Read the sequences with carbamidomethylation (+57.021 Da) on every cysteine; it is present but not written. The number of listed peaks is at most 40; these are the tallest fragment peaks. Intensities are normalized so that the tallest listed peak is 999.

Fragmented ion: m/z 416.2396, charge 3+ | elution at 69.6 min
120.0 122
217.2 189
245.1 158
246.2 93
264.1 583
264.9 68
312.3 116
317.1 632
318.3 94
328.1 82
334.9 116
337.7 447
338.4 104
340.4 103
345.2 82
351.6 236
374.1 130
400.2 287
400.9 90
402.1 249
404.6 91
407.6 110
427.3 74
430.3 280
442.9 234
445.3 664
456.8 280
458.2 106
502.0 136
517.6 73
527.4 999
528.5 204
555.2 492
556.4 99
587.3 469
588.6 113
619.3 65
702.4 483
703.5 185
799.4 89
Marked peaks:
120.0 → imm F
245.1 → b2
246.2 → y2
264.1 → y5²⁺
317.1 → y3
337.7 → y6²⁺
402.1 → y7²⁺
427.3 → b4-H2O
430.3 → y4
445.3 → y8²⁺
456.8 → b8-H2O²⁺
502.0 → y9²⁺
527.4 → y5
528.5 → y5+i
702.4 → b6-H2O
703.5 → b6-H2O+i
799.4 → b7-H2O
Rank 1: EDISKFPIAVK (99%)
Chemical formula: C58H95N13O17
Share of listed intensity explained: 62%
Protein: Peptide/nickel transport system substrate-binding protein (HNR31_003217, A0A7W0C114)
Protein positions: 45-55
Order not shown by the fragments: E1-D2, V10-K11

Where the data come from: Sample species: Thermaerobacillus caldiproteolyticus. Sample details: strain: 1A02591; material: culture supernatant (secretome); medium: casein medium (0.3% casein, 0.2% yeast extract, artificial seawater, pH 7.5); time: 12 h growth at 55°C; extract: TCA/acetone precipitated proteins, trypsin digest; genome: JAEILW000000000. Proteolysis: trypsin. Acquired on LTQ Orbitrap Elite with CID. Fragments were measured at unit resolution, so match them within 0.5 m/z.